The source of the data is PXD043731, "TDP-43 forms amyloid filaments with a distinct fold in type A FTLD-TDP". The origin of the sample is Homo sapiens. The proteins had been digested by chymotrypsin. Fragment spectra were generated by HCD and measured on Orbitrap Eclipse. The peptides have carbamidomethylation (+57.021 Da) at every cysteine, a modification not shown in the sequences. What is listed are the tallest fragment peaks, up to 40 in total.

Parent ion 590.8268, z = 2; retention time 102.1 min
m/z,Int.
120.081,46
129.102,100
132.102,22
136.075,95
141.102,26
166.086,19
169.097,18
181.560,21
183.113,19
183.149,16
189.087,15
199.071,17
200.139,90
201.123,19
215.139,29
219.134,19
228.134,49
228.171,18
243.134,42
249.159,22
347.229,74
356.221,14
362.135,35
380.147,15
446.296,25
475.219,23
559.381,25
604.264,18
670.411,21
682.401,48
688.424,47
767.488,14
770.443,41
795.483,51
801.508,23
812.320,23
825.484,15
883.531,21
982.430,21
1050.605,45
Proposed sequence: ESYLELVKSL
Reliability: 0.99
Modified residues: none; Elemental formula: C54H89N11O18; Matched intensity: 38%; Bonds covered: 7 of 9; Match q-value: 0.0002; Source protein: Succinate dehydrogenase cytochrome b560 subunit, mitochondrial (SDHC, Q99643); Protein positions: 97-106; Taxon: Homo sapiens
Interpreted peaks: 136.08 = imm Y, 347.23 = y3, 688.42 = y6, 362.14 = b3-H2O, 446.30 = y4, 559.38 = y5, 475.22 = b4-H2O, 801.51 = y7, 132.10 = y1, 670.41 = y6-H2O, 201.12 = y2-H2O, 219.13 = y2, 604.26 = b5-H2O, 199.07 = b2-H2O, 189.09 = a2, 380.15 = b3